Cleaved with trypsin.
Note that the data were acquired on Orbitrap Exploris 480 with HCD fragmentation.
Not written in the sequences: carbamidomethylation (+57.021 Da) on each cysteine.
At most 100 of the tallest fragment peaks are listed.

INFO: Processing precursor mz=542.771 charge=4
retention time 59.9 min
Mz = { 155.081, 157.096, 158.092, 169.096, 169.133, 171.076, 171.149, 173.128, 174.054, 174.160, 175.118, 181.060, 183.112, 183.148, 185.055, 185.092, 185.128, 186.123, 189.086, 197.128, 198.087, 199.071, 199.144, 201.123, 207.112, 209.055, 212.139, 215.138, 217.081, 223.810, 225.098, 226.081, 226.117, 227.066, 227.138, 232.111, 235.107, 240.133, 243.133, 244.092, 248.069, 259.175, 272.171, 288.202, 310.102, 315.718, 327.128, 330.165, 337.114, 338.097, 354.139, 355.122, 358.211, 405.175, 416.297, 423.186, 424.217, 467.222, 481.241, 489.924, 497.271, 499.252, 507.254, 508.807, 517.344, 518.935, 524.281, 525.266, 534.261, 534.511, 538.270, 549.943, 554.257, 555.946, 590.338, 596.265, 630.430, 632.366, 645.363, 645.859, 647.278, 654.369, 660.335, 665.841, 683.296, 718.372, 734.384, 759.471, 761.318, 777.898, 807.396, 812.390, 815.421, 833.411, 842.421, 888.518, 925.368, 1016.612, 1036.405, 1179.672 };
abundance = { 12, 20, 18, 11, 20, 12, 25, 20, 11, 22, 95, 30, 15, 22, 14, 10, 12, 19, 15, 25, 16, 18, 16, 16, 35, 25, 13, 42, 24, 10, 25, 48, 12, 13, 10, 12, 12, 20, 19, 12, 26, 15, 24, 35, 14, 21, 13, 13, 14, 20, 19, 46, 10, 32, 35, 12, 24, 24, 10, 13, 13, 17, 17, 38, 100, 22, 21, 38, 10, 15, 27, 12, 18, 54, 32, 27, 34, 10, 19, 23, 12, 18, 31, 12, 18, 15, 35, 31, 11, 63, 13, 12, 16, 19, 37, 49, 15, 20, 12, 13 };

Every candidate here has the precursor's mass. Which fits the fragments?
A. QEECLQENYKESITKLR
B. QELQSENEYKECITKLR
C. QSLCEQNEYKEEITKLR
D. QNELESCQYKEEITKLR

QNELESCQYKEEITKLR, labeled D. Match counts for b and y ions: 7 for A, 8 for B, 13 for C and 19 for D.

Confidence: very strong, 99%
Peaks accounted for:
175.118,y1
288.202,y2
416.297,y3
517.344,y4
259.175,y4++
630.430,y5
315.718,y5++
759.471,y6
888.518,y7
1016.612,y8
508.807,y8++
1179.672,y9
590.338,y9++
654.369,y10++
734.384,y11++
489.924,y11+++
777.898,y12++
518.935,y12+++
842.421,y13++
158.092,y1-NH3
645.363,y10-H2O++
645.859,y10-NH3++
833.411,y13-H2O++
225.098,b2-H2O
226.081,b2-NH3
354.139,b3-H2O
355.122,b3-NH3
467.222,b4-H2O
596.265,b5-H2O
683.296,b6-H2O
538.270,p-H2O++++
189.086,internal ES-CO
197.128,internal IT-H2O
199.071,internal ES-H2O
215.138,internal IT
217.081,internal ES
243.133,internal EL
244.092,internal NE
248.069,internal SC
330.165,internal LES